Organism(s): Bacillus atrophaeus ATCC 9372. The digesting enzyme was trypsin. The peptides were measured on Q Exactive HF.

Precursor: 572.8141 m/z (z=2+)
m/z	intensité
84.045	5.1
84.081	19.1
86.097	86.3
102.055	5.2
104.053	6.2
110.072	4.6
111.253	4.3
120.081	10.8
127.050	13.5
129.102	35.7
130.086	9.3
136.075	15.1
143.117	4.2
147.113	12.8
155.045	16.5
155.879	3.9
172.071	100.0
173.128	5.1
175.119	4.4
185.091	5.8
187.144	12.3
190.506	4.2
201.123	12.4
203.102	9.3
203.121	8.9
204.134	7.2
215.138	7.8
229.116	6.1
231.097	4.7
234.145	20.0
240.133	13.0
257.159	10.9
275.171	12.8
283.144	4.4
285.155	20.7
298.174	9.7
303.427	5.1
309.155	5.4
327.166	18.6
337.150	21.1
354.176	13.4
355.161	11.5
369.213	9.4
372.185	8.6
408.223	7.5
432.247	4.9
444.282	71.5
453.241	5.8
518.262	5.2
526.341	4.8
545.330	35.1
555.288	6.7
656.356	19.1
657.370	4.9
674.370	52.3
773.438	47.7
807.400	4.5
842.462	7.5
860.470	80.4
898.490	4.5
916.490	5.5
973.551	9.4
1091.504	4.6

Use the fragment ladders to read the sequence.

At charge 2+, a precursor m/z of 572.8141 gives a neutral mass of 1143.614 Da.

y ladder (C-terminus first), start = water + proton (19.018):
y1 147.113: +128.095 = K
y2 234.145: +87.032 = S
y4 444.282: +210.137 = a mass that would fit L/I + P
y5 545.330: +101.048 = T
y6 674.370: +129.040 = E
y7 773.438: +99.068 = V
y8 860.470: +87.032 = S
y9 973.551: +113.081 = L/I
MH+ exceeds the last y ion by 171.07, corresponding to a mass that would fit G + N

b series, reading in from the N-terminus, initial value a proton (1.007):
b2 172.071: +171.064 = a mass that would fit G + N
b3 285.155: +113.084 = L/I
b4 372.185: +87.030 = S

Reading, N- to C-terminus: {171.064}LSVET{210.137}SK (unresolved stretches are given as masses). I and L are not distinguished.

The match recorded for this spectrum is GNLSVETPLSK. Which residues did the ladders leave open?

GN accounts for the 171.064 gap (calc. 171.064).
PL accounts for the 210.137 gap (calc. 210.137).
Calculated mass 1143.614 Da; observed 1143.614 Da.

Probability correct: 0.99
Assignments: 147.113 = y(1), 234.145 = y(2), 444.282 = y(4), 545.330 = y(5), 674.370 = y(6), 773.438 = y(7), 860.470 = y(8), 973.551 = y(9), 172.071 = b(2), 285.155 = b(3), 372.185 = b(4), 129.102 = y(1)-H2O, 130.086 = y(1)-NH3, 656.356 = y(6)-H2O, 842.462 = y(8)-H2O, 155.045 = b(2)-NH3, 354.176 = b(4)-H2O, 355.161 = b(4)-NH3, 453.241 = b(5)-H2O, 257.159 = a(3), 173.128 = int(LS-CO), 201.123 = int(LS), 203.102 = int(ET-CO), 229.116 = int(VE), 231.097 = int(ET), 298.174 = int(PLS), 84.045 = immonium E-H2O, 84.081 = immonium K-NH3, 86.097 = immonium L/I, 102.055 = immonium E